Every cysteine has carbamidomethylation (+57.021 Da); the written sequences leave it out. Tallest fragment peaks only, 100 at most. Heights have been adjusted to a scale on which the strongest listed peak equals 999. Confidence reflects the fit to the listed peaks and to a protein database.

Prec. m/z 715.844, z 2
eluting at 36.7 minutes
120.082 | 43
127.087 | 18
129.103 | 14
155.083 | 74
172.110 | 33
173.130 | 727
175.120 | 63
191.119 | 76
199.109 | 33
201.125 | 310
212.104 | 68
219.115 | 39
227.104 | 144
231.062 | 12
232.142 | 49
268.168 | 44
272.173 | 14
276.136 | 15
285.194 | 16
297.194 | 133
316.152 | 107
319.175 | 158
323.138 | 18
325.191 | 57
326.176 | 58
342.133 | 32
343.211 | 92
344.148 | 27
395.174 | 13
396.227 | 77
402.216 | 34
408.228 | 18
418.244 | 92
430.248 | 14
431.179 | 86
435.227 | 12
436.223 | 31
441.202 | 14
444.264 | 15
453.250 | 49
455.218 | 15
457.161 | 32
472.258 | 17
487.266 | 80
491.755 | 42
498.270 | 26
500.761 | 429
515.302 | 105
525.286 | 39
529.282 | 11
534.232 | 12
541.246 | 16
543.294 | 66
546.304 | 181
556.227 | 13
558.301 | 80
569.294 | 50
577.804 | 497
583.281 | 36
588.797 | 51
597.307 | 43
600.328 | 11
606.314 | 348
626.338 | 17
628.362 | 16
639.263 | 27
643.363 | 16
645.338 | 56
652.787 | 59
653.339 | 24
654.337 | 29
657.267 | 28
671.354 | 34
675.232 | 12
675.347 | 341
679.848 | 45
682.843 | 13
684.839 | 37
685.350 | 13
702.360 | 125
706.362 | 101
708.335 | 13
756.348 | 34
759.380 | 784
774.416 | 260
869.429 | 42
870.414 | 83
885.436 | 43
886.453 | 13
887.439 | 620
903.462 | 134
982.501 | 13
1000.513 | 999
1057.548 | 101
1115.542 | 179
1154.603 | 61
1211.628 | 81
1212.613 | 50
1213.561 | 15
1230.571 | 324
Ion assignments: y1 +R (175.12), y2 +G (232.14), y3 +S (319.18), y4 +V (418.24), y5 +Q (546.30), y6 +E (675.35), y7 +V (774.42), y8 +E (903.46), y9 +P (1000.51), y9++ (500.76), y10 +D (1115.54), y11 +D (1230.57), b2 +SL (201.13), b3 +D (316.15), b4 +D (431.18), b7 +PEV (756.35), y5-NH3 (529.28), y9-H2O (982.50), y9-H2O++ (491.76), b6-H2O (639.26), a2 (173.13), int(PE-CO) (199.11), int(PE) (227.10), int(DD) (231.06), int(PEV) (326.18), int(DPE) (342.13), int(LDD) (344.15), int(LDDP) (441.20), int(PEVE) (455.22), int(DDPE) (457.16)
Hits:
  SLDDPEVEQVSGR: 90%
Calculated monoisotopic mass: 1429.6685 Da
Matched intensity: 49%
Bond coverage: 11 of 12
Source protein: Alanyl-tRNA editing protein Aarsd1 (AARSD1, Q9BTE6)
Position in protein: 174-186
Protein's organism: Homo sapiens
Neutral mass: 1429.673 Da

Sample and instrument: Origin (species): Homo sapiens. Fragmented using HCD.